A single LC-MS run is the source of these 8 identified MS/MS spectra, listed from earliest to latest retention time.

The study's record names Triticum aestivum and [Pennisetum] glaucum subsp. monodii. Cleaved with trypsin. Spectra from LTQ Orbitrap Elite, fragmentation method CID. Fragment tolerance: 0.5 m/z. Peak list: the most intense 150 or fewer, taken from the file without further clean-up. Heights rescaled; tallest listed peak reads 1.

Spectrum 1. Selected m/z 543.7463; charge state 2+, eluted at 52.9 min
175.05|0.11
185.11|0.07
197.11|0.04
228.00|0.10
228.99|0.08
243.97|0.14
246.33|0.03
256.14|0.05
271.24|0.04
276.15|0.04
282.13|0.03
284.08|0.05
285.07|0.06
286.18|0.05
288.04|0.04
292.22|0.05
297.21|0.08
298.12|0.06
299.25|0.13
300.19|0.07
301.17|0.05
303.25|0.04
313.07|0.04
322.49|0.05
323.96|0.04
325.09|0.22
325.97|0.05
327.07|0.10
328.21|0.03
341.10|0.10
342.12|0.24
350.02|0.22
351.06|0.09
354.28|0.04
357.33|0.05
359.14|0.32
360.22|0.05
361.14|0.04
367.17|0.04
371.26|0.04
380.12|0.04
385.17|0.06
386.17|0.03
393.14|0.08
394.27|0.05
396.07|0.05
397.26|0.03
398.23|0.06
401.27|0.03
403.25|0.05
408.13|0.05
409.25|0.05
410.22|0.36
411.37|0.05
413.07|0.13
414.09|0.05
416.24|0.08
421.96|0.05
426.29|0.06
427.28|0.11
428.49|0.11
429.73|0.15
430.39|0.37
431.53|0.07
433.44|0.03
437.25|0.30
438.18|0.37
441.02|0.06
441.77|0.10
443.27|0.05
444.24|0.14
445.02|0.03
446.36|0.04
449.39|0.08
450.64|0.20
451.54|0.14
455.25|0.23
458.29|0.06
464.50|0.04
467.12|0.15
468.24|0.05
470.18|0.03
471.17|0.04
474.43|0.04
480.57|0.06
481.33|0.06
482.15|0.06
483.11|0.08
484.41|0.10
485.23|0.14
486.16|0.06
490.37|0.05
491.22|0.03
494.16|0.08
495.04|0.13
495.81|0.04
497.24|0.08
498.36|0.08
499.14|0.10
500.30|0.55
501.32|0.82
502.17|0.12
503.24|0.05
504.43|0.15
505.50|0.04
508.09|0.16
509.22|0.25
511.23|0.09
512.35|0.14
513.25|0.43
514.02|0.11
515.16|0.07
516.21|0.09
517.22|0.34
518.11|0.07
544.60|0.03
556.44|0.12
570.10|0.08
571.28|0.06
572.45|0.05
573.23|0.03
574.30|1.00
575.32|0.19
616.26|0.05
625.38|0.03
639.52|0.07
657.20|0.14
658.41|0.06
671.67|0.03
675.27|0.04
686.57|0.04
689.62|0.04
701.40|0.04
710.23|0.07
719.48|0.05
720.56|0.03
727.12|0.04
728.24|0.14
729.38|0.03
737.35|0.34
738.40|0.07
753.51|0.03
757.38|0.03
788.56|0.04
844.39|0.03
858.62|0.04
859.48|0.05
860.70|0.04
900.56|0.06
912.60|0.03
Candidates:
1) ADYYGSAPSR: near certain
Chemical formula: C47H67N13O17; Mass error: +0.2 ppm
Labelled peaks: 175.05 -> y1; 341.10 -> y3-H2O; 342.12 -> y3-NH3; 350.02 -> b3; 359.14 -> y3; 360.22 -> y3+i; 430.39 -> y4; 431.53 -> y4+i; 485.23 -> a4; 495.04 -> b4-H2O; 513.25 -> b4; 517.22 -> y5; 518.11 -> y5+i; 570.10 -> b5; 574.30 -> y6; 575.32 -> y6+i; 657.20 -> b6; 710.23 -> b7-H2O; 728.24 -> b7; 729.38 -> b7+i; 737.35 -> y7; 738.40 -> y7+i

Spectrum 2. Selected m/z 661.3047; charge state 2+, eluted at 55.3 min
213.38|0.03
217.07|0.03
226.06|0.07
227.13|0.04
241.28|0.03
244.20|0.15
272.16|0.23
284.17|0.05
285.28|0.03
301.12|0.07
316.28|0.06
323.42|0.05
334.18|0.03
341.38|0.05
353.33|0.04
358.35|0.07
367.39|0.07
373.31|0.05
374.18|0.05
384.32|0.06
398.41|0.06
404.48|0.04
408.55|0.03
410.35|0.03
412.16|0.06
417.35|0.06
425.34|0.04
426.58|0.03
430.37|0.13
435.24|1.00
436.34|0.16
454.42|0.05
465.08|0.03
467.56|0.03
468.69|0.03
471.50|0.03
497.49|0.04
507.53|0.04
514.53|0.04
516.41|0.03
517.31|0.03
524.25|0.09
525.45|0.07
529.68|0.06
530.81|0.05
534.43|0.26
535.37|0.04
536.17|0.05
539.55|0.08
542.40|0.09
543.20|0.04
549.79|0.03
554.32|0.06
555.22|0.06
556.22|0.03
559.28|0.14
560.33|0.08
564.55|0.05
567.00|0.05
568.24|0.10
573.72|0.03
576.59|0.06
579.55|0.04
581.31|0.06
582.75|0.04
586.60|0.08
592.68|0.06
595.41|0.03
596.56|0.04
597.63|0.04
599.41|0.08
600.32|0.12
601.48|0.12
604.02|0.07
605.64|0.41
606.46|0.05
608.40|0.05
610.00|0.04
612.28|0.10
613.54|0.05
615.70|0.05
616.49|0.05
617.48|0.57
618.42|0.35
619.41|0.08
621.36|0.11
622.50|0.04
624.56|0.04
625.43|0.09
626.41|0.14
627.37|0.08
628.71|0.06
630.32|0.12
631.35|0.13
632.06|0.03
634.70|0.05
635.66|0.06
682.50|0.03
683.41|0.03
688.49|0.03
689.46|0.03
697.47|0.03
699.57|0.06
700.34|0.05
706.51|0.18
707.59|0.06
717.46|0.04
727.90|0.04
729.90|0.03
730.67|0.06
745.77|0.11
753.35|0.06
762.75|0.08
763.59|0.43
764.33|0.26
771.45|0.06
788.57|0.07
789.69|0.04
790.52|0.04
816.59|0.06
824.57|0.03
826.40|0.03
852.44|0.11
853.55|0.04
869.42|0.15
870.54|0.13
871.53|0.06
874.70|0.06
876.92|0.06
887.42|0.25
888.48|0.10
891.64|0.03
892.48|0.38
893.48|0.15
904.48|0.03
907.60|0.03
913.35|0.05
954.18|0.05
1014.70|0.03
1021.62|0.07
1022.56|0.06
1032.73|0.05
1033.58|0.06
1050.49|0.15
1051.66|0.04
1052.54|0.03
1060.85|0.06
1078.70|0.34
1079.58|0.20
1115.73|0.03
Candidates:
1) NEGEEGTAVYPR: near certain
Chemical formula: C55H84N16O22; Mass error: +0.2 ppm
Labelled peaks: 244.20 -> b2; 272.16 -> y2; 284.17 -> b3-NH3; 301.12 -> b3; 430.37 -> b4; 435.24 -> y3; 436.34 -> y3+i; 534.43 -> y4; 535.37 -> y4+i; 542.40 -> b5-NH3; 543.20 -> b5-NH3+i; 559.28 -> b5; 605.64 -> y5; 606.46 -> y5+i; 706.51 -> y6; 707.59 -> y6+i; 717.46 -> b7; 763.59 -> y7; 869.42 -> b9-H2O; 887.42 -> b9; 888.48 -> b9+i; 892.48 -> y8; 893.48 -> y8+i; 1021.62 -> y9; 1050.49 -> b10; 1051.66 -> b10+i; 1078.70 -> y10; 1079.58 -> y10+i

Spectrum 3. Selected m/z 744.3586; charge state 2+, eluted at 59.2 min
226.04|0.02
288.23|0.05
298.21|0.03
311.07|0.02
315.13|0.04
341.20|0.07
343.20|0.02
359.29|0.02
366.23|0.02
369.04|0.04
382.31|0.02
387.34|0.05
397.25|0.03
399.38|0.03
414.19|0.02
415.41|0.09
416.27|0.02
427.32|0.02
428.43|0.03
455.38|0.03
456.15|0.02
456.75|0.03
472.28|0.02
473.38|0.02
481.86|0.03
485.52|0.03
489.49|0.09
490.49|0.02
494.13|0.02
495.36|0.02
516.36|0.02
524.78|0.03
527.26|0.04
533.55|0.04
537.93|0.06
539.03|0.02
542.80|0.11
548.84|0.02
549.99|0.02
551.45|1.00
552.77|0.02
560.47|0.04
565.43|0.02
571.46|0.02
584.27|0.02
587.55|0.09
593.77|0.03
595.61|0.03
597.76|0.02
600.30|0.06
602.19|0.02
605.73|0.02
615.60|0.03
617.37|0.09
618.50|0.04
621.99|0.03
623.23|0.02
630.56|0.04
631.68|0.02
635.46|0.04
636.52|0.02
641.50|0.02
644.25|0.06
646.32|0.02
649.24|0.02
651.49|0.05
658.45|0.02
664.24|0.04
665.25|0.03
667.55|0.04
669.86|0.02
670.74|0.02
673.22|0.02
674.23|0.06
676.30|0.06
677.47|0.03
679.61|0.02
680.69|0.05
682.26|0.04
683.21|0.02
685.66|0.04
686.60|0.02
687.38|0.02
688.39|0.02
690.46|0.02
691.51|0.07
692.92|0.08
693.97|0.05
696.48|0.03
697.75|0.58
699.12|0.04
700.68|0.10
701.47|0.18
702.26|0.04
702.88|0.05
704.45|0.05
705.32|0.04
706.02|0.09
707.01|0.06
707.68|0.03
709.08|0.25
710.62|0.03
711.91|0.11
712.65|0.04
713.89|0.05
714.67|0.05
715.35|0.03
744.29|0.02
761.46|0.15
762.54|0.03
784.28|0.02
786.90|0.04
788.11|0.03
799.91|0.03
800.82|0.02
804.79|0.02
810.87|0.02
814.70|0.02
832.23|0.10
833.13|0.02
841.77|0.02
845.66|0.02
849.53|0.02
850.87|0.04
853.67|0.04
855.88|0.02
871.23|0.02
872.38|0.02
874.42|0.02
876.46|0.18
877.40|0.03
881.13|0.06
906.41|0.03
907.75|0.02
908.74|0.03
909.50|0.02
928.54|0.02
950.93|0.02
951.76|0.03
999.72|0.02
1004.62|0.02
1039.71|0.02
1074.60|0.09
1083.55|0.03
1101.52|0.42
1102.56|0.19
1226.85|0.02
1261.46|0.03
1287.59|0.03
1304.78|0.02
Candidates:
1) SLGEPQDGSGAGGLSR: near certain
Chemical formula: C59H98N20O25; Mass error: +1.0 ppm
Labelled peaks: 359.29 -> a4; 489.49 -> y5; 490.49 -> y5+i; 551.45 -> y12²⁺; 560.47 -> y6; 600.30 -> y7-NH3; 617.37 -> y7; 618.50 -> y7+i; 704.45 -> y8; 761.46 -> y9; 762.54 -> y9+i; 876.46 -> y10; 877.40 -> y10+i; 1083.55 -> y12-H2O; 1101.52 -> y12; 1102.56 -> y12+i; 1287.59 -> y14

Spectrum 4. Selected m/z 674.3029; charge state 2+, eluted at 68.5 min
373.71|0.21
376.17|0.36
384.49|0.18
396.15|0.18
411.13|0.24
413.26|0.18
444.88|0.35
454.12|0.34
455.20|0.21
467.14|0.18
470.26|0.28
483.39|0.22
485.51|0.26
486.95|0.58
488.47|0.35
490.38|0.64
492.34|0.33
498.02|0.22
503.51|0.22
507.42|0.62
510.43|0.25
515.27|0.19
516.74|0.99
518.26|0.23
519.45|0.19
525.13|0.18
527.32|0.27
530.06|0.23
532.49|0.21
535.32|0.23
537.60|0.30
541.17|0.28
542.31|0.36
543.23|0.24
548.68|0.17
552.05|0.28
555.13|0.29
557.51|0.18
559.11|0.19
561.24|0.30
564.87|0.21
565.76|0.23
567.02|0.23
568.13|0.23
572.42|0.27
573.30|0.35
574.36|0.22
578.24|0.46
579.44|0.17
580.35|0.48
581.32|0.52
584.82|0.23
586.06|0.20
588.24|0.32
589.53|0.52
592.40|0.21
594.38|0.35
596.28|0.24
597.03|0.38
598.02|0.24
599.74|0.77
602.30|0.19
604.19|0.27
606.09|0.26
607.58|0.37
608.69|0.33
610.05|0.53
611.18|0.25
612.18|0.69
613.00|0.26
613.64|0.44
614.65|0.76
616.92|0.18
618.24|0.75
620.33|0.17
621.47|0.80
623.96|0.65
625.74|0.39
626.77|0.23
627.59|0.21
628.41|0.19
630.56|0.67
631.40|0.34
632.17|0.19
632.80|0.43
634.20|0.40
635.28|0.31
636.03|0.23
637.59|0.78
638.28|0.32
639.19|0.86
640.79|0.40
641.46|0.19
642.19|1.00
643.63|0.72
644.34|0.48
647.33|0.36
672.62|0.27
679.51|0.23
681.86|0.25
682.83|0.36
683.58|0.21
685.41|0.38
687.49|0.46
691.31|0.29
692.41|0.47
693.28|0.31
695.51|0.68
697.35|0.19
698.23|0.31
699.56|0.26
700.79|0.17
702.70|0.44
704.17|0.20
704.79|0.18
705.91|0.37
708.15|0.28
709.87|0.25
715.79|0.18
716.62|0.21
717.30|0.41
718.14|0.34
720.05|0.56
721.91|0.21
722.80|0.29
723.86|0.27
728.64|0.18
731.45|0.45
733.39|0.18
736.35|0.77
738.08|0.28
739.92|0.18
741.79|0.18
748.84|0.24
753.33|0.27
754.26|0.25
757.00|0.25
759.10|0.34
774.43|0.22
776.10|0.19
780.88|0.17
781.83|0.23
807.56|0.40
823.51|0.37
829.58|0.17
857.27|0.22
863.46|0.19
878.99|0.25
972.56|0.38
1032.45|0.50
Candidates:
1) [Acetyl]-SDAPGAAASAMGSGR: near certain
Chemical formula: C52H86N18O22S; Mass error: +2.1 ppm
Labelled peaks: 376.17 -> y4; 413.26 -> b4; 470.26 -> b5; 541.17 -> b6; 578.24 -> y6; 579.44 -> y6+i; 612.18 -> b7; 613.00 -> b7+i; 736.35 -> y8; 807.56 -> y9; 1032.45 -> y12

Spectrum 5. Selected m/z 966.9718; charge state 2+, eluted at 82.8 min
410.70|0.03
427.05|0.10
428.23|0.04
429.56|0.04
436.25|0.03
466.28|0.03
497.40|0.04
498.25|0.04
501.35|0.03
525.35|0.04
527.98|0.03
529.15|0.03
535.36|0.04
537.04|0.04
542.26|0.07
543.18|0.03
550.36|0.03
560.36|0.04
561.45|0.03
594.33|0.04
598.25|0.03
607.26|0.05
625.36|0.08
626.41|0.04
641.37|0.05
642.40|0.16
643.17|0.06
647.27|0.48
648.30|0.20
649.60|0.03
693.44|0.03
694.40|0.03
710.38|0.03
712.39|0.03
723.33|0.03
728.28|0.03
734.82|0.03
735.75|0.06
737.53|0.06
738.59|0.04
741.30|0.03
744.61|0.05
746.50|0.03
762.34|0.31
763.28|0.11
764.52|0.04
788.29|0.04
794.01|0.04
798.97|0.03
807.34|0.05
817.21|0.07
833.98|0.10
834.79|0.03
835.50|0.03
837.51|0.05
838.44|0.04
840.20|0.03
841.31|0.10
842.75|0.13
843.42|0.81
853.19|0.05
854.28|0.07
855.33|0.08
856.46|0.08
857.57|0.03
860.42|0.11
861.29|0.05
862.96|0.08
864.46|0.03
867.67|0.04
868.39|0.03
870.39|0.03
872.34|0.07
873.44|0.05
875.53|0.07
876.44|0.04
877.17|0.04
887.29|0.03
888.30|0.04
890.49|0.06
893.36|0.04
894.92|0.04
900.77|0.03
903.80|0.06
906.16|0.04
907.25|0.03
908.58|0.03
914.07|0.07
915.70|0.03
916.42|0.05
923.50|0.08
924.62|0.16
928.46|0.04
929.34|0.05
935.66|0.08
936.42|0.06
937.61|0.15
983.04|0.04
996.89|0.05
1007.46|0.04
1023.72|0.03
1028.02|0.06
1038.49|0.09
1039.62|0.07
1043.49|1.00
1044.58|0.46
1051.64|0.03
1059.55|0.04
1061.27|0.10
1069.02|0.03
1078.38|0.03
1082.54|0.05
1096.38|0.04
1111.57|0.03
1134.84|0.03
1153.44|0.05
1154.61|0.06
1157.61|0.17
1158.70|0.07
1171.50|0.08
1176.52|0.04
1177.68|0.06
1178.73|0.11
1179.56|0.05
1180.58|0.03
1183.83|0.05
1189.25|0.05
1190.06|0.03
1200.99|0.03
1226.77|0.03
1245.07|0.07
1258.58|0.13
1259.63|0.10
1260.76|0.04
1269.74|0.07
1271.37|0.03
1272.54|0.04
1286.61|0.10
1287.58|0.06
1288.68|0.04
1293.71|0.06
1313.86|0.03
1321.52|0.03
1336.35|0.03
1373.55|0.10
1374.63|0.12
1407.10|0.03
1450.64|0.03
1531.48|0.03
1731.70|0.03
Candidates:
1) FTPDVDTNPAIDPNFAAK: near certain
Chemical formula: C87H129N21O29; Mass error: +1.3 ppm; From protein: Peroxidase (CAMPLR22A2D_LOCUS5740, A0A9R1JJL1)
Labelled peaks: 436.25 -> y4; 542.26 -> b5-H2O; 543.18 -> b5-H2O+i; 647.27 -> y6; 648.30 -> y6+i; 762.34 -> y7; 763.28 -> y7+i; 833.98 -> y16-H2O²⁺; 842.75 -> y16²⁺; 872.34 -> b8-H2O; 928.46 -> y9-H2O; 1043.49 -> y10; 1044.58 -> y10+i; 1157.61 -> y11; 1158.70 -> y11+i; 1171.50 -> b11; 1258.58 -> y12; 1259.63 -> y12+i; 1286.61 -> b12; 1287.58 -> b12+i; 1373.55 -> y13

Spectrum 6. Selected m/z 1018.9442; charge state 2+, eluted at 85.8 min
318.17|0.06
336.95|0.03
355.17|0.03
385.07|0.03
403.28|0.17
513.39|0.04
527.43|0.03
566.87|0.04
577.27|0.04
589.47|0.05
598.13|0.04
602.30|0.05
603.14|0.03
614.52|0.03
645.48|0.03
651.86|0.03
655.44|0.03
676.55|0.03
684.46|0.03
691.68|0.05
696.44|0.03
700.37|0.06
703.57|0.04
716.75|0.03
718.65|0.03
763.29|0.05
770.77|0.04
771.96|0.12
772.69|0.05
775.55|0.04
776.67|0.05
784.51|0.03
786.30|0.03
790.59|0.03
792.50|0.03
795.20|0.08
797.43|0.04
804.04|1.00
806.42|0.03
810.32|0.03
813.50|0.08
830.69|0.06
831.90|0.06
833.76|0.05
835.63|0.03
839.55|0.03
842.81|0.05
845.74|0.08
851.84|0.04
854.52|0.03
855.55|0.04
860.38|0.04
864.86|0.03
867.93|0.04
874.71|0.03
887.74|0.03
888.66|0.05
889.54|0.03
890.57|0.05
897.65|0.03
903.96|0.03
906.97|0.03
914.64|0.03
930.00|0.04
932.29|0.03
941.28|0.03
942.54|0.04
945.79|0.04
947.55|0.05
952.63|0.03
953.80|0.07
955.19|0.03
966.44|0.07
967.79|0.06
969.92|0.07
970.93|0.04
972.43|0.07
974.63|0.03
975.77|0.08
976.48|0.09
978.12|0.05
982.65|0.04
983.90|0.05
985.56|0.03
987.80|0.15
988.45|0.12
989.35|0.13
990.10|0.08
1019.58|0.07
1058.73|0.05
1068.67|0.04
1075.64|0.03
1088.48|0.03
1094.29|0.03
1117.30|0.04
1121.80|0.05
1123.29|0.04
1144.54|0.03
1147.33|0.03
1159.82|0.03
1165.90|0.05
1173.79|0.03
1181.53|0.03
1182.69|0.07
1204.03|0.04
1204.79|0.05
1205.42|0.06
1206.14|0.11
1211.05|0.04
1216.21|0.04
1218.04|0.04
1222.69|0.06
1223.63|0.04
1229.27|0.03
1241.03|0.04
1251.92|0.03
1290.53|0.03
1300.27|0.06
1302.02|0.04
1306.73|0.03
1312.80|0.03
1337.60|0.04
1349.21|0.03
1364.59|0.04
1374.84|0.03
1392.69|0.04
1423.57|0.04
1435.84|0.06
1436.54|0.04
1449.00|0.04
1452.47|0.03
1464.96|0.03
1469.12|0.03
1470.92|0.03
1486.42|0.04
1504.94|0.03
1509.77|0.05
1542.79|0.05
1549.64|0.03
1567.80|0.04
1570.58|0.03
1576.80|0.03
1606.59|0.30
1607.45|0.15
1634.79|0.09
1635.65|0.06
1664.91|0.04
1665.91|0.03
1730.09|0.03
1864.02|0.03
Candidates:
1) IFGLPGDDQM[Oxidation]DDDAKPSAE: near certain
Chemical formula: C85H129N21O35S; Mass error: +2.8 ppm
Labelled peaks: 318.17 -> b3; 403.28 -> y4; 513.39 -> y5-H2O; 602.30 -> y6; 797.43 -> b8-H2O; 804.04 -> y15²⁺; 947.55 -> y9; 1337.60 -> y12; 1606.59 -> y15; 1607.45 -> y15+i; 1634.79 -> b15; 1635.65 -> b15+i

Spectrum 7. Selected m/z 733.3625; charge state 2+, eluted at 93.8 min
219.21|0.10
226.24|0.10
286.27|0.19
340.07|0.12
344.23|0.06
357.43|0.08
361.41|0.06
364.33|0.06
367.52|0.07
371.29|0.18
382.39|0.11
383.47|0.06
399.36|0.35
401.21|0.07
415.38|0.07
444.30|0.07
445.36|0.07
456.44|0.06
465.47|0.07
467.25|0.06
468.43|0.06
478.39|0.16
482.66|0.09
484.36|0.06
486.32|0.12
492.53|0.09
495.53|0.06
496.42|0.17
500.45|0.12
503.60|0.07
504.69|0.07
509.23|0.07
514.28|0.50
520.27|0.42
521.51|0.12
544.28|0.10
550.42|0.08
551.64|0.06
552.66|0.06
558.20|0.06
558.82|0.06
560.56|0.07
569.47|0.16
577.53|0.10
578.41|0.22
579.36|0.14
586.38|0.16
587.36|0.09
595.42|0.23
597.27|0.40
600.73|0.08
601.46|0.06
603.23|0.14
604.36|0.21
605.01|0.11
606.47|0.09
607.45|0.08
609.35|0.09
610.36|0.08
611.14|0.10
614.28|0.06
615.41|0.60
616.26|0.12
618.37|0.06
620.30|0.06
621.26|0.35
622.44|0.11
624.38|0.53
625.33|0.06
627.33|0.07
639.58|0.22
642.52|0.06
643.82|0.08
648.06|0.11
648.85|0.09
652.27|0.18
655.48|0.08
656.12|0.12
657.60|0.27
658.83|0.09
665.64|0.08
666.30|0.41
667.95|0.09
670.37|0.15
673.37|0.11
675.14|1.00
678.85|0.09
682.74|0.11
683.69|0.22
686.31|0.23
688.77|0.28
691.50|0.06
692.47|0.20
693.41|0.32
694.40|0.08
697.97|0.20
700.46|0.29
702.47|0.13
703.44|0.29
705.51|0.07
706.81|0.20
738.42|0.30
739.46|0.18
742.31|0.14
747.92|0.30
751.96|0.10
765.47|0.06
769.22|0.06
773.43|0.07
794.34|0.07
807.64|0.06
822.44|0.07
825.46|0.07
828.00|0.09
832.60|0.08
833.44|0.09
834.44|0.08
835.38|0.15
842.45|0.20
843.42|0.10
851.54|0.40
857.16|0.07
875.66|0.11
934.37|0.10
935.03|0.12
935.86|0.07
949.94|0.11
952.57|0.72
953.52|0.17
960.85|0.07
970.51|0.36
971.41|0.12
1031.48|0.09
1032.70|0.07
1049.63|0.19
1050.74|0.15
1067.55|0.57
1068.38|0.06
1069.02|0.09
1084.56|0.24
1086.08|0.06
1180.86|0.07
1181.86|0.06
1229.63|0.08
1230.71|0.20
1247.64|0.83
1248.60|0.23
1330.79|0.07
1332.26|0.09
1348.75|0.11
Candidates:
1) GLDIDTINQNYTV: near certain
Chemical formula: C63H100N16O24; Mass error: +0.6 ppm
Labelled peaks: 219.21 -> y2; 286.27 -> b3; 364.33 -> y3-H2O; 371.29 -> a4; 382.39 -> y3; 399.36 -> b4; 486.32 -> a5; 496.42 -> y4 or b5-H2O; 514.28 -> b5; 597.27 -> b6-H2O; 615.41 -> b6; 616.26 -> b6+i; 624.38 -> y5; 625.33 -> y5+i; 738.42 -> y6; 739.46 -> y6+i; 825.46 -> b8-NH3; 842.45 -> b8; 843.42 -> b8+i; 851.54 -> y7; 952.57 -> y8; 970.51 -> b9; 971.41 -> b9+i; 1067.55 -> y9; 1068.38 -> y9+i; 1084.56 -> b10; 1229.63 -> b11-H2O; 1247.64 -> b11; 1248.60 -> b11+i; 1330.79 -> b12-H2O; 1348.75 -> b12

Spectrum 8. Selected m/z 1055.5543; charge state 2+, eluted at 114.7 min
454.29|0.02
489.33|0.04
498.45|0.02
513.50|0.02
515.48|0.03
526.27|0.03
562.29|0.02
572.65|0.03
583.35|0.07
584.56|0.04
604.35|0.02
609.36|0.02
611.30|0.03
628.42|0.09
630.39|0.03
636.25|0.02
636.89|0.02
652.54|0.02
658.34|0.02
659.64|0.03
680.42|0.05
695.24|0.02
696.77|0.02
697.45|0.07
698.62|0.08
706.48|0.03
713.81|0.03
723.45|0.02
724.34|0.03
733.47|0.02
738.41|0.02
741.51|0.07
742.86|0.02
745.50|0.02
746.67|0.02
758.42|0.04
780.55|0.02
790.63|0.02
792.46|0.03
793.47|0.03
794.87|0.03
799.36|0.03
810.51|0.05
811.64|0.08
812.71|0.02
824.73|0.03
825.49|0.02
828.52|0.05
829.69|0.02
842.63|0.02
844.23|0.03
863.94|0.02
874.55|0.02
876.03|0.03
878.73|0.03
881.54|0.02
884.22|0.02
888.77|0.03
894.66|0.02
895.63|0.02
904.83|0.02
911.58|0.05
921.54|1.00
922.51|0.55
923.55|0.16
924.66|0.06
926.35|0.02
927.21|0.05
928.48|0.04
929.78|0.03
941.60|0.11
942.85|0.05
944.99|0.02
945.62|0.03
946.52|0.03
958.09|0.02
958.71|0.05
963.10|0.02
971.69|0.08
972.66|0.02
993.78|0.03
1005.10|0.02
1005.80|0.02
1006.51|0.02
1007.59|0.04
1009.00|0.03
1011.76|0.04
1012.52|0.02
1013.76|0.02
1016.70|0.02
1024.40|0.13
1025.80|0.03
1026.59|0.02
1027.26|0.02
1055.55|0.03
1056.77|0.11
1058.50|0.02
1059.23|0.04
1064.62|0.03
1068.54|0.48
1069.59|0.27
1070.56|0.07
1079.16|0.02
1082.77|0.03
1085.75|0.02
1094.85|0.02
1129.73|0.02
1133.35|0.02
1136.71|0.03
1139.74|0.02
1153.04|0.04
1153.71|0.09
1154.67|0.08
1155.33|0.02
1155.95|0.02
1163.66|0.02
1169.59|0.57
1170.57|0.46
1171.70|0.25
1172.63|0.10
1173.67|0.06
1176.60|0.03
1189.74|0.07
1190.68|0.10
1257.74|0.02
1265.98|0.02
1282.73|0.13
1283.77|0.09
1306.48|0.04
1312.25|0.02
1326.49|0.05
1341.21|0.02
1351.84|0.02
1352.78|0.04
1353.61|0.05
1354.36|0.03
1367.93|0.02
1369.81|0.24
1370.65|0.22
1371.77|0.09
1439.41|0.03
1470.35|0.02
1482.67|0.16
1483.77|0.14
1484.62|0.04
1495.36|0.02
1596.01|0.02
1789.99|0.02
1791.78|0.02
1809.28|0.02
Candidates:
1) LDTNAILSLTFPSTFWAGR: near certain
Chemical formula: C98H148N24O28; Mass error: +2.2 ppm
Labelled peaks: 489.33 -> y4; 611.30 -> b6-NH3; 628.42 -> b6; 723.45 -> b7-H2O; 741.51 -> b7; 810.51 -> b8-H2O; 828.52 -> b8; 829.69 -> b8+i; 921.54 -> y8; 922.51 -> y8+i; 941.60 -> b9; 1068.54 -> y9; 1069.59 -> y9+i; 1169.59 -> y10; 1170.57 -> y10+i; 1189.74 -> b11; 1282.73 -> y11; 1283.77 -> y11+i; 1369.81 -> y12; 1370.65 -> y12+i; 1482.67 -> y13; 1483.77 -> y13+i